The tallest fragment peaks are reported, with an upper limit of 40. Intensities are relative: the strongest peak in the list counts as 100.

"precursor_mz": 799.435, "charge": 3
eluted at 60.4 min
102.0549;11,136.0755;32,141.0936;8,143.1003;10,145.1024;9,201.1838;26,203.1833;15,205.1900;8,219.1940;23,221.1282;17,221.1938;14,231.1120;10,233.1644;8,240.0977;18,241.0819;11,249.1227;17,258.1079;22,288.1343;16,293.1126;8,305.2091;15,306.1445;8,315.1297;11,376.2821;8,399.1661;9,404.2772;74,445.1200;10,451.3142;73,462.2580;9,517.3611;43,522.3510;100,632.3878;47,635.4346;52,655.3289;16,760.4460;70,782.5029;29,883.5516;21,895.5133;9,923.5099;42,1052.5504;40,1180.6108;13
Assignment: [+304.2054]-VLDQYEQEGFTFLAK[+304.2054] (confidence 0.99)
Modified residues: an iTRAQ 8-plex tag on the N-terminus and an iTRAQ 8-plex tag on K15
Monoisotopic mass: 2395.2885 Da
Intensity explained: 82%
Bonds covered: 12 of 14
From protein: Ubiquitin-like modifier-activating enzyme ATG7 (Atg7, Q641Y5)
Protein positions: 648-662
Precursor neutral mass: 2395.283 Da
Ion assignments:
mz,ion
102.05,imm. E
136.08,imm. Y
221.13,internal-FT-CO
231.11,internal-FT-H2O
240.10,internal-EQ-H2O
249.12,internal-FT
258.11,internal-EQ
288.13,internal-GFT-H2O
293.11,internal-YE
305.21,intact tag
306.14,internal-GFT
315.13,internal-QEG
376.28,a1
404.28,b1
451.31,y1
517.36,b2
522.35,y2
632.39,b3
635.43,y3
760.45,b4
782.50,y4
883.55,y5
895.51,a5
923.51,b5
1052.55,b6
1180.61,b7

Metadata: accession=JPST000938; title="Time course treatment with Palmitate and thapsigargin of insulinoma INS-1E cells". Organism: Rattus rattus. The sample: material: INS-1E insulinoma cells; strain: INS-1E. The digesting enzyme was trypsin. Peptides were fragmented with HCD and the spectra were recorded on LTQ Orbitrap Velos.